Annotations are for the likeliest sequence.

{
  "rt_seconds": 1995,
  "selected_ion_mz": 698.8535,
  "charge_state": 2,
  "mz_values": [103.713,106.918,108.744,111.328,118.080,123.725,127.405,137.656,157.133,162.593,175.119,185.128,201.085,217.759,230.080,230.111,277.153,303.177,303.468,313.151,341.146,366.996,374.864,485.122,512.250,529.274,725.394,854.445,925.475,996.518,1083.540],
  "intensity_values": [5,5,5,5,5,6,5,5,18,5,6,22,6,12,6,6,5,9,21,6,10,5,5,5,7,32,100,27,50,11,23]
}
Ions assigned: 725.39 y6 | 925.48 y8 | 529.27 y4 | 854.45 y7 | 1083.54 y10 | 185.13 b2 | 157.13 a2 | 996.52 y9 | 303.18 y2 | 512.25 y4-NH3 | 230.11 internal SAA | 175.12 y1 | 201.09 internal AE
First choice: ALESAAEPVPEQR
Estimated confidence: 0.90
Chemical formula: C59H97N17O22 | Mass error: -5.0 ppm | Matched intensity: 72% | From protein: Esterase CG5412 (CG5412, Q9VDL1) | Residues: 74-86 | Protein's organism: Drosophila melanogaster | Observed mass: 1395.692 Da | Residues the ladder does not order: A1-L2, P8-V9, P10-E11

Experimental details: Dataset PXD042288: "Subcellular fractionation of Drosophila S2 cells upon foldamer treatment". Sample species: Drosophila melanogaster. Experimental condition: material: cultured cells; medium: Schneider's Drosophila medium; time: 48 h. Cleaved with trypsin. The spectra come from Q Exactive HF, and fragmentation was by HCD.